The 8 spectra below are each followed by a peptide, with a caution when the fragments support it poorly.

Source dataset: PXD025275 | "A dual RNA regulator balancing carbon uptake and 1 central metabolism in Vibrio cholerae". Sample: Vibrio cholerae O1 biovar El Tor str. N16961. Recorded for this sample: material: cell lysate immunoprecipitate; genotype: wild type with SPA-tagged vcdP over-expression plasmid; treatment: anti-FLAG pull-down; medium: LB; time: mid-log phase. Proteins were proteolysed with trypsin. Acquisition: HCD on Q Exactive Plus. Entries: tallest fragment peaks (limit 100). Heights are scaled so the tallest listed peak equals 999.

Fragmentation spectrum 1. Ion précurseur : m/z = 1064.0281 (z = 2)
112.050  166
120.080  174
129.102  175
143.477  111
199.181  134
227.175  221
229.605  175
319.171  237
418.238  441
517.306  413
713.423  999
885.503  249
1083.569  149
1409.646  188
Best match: ILAESGFDFDM[+15.9949]ATPVVVSGR
Confidence in the match: 0.90
Theoretical neutral mass: 2126.0354 Da; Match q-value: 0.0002; Source protein: Chemotaxis phosphatase CheX-like domain-containing protein (VC_0377, Q9KUY1); Order taken from the database: A3-F7, D8-M11, A12-T13, P14-V15, S18-R20
Peak assignments: y3 at 319.171, y4 at 418.238, y5 at 517.306, y7 at 713.423, y9 at 885.503, y13 at 1409.646, b2 at 227.175, y11-CH4SO at 1083.569, a2 at 199.181, immonium F at 120.080

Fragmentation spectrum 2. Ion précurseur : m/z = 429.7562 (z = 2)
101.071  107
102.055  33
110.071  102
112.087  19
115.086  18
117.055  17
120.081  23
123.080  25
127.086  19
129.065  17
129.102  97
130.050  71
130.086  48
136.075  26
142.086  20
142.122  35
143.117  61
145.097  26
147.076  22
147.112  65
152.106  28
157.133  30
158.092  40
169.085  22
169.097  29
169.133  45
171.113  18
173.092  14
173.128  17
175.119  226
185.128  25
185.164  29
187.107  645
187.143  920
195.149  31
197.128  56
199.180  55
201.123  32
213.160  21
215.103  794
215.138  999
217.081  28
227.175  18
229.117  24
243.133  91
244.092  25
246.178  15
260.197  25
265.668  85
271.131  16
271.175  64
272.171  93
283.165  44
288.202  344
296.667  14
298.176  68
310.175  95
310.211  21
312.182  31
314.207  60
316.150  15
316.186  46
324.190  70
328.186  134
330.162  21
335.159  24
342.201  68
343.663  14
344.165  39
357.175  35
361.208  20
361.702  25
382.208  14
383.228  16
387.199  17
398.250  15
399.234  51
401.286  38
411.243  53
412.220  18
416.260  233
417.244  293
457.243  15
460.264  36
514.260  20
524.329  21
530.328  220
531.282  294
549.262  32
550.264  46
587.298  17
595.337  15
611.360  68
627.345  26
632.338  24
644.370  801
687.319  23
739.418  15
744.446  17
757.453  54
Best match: TLIDQLR
Confidence in the match: 0.99
Theoretical neutral mass: 857.4971 Da; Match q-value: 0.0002; Source protein: 5'-nucleotidase (nutA, Q9KQ30); Order taken from the database: none
Peak assignments: y1 at 175.119, y2 at 288.202, y3 at 416.260, y4 at 531.282, y5 at 644.370, y6 at 757.453, b2 at 215.138, y1-NH3 at 158.092, y2-NH3 at 271.175, y3-H2O at 398.250, y3-NH3 at 399.234, y4-NH3 at 514.260, y5-NH3 at 627.345, b2-H2O at 197.128, b3-H2O at 310.211, a2 at 187.143, internal-LI-CO at 199.180, internal-ID-CO at 201.123, internal-LI at 227.175, internal-ID at 229.117, internal-DQ at 244.092, internal-LID at 342.201, internal-IDQ at 357.175, immonium Q at 101.071, immonium R-NH3 at 112.087

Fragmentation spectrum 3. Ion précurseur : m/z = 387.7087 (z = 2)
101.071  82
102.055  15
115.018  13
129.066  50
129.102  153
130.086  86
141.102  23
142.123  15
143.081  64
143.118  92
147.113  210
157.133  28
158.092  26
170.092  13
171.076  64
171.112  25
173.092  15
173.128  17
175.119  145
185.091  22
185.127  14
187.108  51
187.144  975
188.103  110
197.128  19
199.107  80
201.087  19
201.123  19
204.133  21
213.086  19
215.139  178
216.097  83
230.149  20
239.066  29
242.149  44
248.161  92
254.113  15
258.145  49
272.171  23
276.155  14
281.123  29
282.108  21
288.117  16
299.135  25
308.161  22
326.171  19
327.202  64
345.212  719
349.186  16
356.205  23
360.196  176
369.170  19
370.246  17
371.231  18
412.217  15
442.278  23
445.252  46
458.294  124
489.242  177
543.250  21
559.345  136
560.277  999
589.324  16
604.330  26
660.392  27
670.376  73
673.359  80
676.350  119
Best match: TLAEGQR
Confidence in the match: 0.99
Theoretical neutral mass: 773.4032 Da; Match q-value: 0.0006; Order taken from the database: G5-Q6
Peak assignments: y1 at 175.119, y3 at 360.196, y4 at 489.242, y5 at 560.277, y6 at 673.359, b2 at 215.139, y1-NH3 at 158.092, y5-NH3 at 543.250, b2-H2O at 197.128, a2 at 187.144, internal-LA-CO at 157.133, internal-AE-CO at 173.092, internal-LA at 185.127, internal-AE at 201.087, immonium Q at 101.071, immonium E at 102.055

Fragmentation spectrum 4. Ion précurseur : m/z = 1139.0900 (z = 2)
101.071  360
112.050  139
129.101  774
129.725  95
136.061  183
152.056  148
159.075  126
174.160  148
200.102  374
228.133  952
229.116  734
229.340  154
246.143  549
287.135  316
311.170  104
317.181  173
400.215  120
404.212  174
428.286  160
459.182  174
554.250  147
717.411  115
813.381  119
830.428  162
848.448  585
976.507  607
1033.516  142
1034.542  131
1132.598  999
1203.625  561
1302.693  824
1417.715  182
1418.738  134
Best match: KVSISTTMGAGVAVDQNTLSAQV
Confidence in the match: 0.99
Theoretical neutral mass: 2276.1682 Da; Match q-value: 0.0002; Source protein: Large ribosomal subunit protein uL1 (rplA, Q9KV33); Order taken from the database: K1-I4, S5-T7, G9-A10, Q16-L19, Q22-V23
Peak assignments: y2 at 246.143, y3 at 317.181, y4 at 404.212, b4 at 428.286, b7 at 717.411, b8 at 848.448, b10 at 976.507, b11 at 1033.516, b12 at 1132.598, b13 at 1203.625, b14 at 1302.693, b15 at 1417.715, y2-H2O at 228.133, y2-NH3 at 229.116, internal-SA at 159.075, internal-AQ at 200.102, internal-SAQ at 287.135, internal-LSAQ at 400.215, internal-DQNT at 459.182, immonium Q at 101.071

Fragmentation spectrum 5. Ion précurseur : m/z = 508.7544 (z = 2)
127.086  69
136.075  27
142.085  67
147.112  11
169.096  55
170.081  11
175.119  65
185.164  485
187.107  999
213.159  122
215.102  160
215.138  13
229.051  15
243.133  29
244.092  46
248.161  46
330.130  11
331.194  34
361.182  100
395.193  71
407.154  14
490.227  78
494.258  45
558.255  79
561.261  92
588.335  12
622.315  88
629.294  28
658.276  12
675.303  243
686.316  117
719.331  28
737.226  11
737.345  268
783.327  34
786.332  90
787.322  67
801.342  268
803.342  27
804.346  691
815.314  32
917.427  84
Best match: VIENAEGER
Confidence in the match: 0.99
Theoretical neutral mass: 1015.4934 Da; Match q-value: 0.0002; Source protein: Chaperone protein DnaK (dnaK, O34241); Order taken from the database: G7-E8
Peak assignments: y1 at 175.119, y3 at 361.182, y4 at 490.227, y5 at 561.261, y6 at 675.303, y7 at 804.346, y8 at 917.427, b2 at 213.159, y6-NH3 at 658.276, y7-H2O at 786.332, y7-NH3 at 787.322, a2 at 185.164, internal-IE-CO at 215.138, internal-IE at 243.133, internal-EN at 244.092

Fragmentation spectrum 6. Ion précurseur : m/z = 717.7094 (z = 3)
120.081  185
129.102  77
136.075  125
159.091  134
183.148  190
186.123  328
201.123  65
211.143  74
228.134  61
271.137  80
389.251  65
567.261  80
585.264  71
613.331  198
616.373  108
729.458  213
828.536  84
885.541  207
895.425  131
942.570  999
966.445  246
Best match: GPM[+15.9949]STLYGSDAIGGVINIITR
Confidence in the match: 0.90
Theoretical neutral mass: 2150.1042 Da; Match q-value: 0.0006; Source protein: Iron-regulated outer membrane virulence protein (irgA, P0C6R0); Order taken from the database: G1-I12, N17-I18, I19-R21
Peak assignments: y3 at 389.251, y5 at 616.373, y6 at 729.458, y7 at 828.536, y8 at 885.541, y9 at 942.570, y3-H2O(2+) at 186.123, b6-H2O at 585.264, internal-IN at 228.134, immonium Y at 136.075

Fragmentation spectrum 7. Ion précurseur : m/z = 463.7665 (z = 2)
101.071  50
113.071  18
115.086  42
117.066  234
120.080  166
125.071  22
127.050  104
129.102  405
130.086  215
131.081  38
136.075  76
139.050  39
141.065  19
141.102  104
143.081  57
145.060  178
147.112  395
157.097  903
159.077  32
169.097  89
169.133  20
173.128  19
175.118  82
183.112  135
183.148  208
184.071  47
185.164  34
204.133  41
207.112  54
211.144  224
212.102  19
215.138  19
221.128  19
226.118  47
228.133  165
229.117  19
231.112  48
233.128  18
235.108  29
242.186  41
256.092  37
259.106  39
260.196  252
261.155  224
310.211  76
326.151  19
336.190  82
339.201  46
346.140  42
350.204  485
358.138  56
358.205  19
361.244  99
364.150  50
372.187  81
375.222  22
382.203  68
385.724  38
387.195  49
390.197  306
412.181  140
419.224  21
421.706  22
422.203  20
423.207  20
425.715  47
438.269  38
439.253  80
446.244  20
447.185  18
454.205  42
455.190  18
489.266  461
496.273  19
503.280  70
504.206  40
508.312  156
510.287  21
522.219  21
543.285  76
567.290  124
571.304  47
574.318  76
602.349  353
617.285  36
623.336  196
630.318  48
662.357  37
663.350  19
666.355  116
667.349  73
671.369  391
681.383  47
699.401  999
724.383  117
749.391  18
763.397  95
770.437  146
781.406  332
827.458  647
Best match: VGAPLVEGGK
Confidence in the match: 0.90
Theoretical neutral mass: 925.5233 Da; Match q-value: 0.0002; Source protein: Large ribosomal subunit protein bL21 (rplU, Q9KUT0); Order taken from the database: none
Peak assignments: y1 at 147.112, y2 at 204.133, y3 at 261.155, y4 at 390.197, y5 at 489.266, y6 at 602.349, y7 at 699.401, y7(2+) at 350.204, y8 at 770.437, y8(2+) at 385.724, y9 at 827.458, b2 at 157.097, b3 at 228.133, b5 at 438.269, y1-NH3 at 130.086, y4-H2O at 372.187, a2 at 129.102, internal-AP-CO at 141.102, internal-AP at 169.097, internal-PL-CO at 183.148, internal-PL at 211.144, internal-GAP at 226.118, internal-VE at 229.117, internal-PLV at 310.211, internal-GAPL at 339.201, internal-PLVE at 439.253, internal-PLVEG at 496.273

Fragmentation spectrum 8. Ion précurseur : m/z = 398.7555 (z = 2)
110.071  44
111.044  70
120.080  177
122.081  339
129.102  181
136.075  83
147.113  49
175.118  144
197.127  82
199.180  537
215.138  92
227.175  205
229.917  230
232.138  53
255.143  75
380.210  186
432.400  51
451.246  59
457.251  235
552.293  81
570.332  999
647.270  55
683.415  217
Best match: ILLANPR
Confidence in the match: 0.50
Alternative assignments: LLLANPR (0.50)
The I/L forms fit the peaks equally well.
Peak assignments, taking the likeliest candidate: y1 at 175.118, y4 at 457.251, y5 at 570.332, y6 at 683.415, b2 at 227.175, y2-NH3 at 255.143, a2 at 199.180